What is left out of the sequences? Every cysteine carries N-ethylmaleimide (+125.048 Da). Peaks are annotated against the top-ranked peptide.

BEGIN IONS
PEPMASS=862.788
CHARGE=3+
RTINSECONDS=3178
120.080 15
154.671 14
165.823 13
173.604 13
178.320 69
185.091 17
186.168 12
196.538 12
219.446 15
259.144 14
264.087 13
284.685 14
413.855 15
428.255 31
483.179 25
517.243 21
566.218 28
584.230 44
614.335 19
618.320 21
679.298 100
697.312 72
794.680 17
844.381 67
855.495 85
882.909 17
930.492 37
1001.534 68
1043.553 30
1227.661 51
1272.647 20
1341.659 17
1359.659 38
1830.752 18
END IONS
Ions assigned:
855.495,y8
428.255,y8^2+
1227.661,y12
614.335,y12^2+
930.492,b8
1001.534,b9
1272.647,b12
120.080,b2-NH3^2+
1341.659,b13-H2O
Best hit: VRDLGLFEAPSSSPSSTPSTAVRPK (tentative)
Precursor neutral mass: 2585.342 Da

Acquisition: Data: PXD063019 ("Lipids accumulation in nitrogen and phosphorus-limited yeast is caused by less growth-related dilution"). Organisms in this study: Yarrowia lipolytica and Rhodotorula toruloides. Recorded for this sample: strain: IFO0880; material: cells; method: label-free data-dependent acquisition, Orbitrap Fusion Lumos. The peptides result from digestion with trypsin. Fragmented using HCD.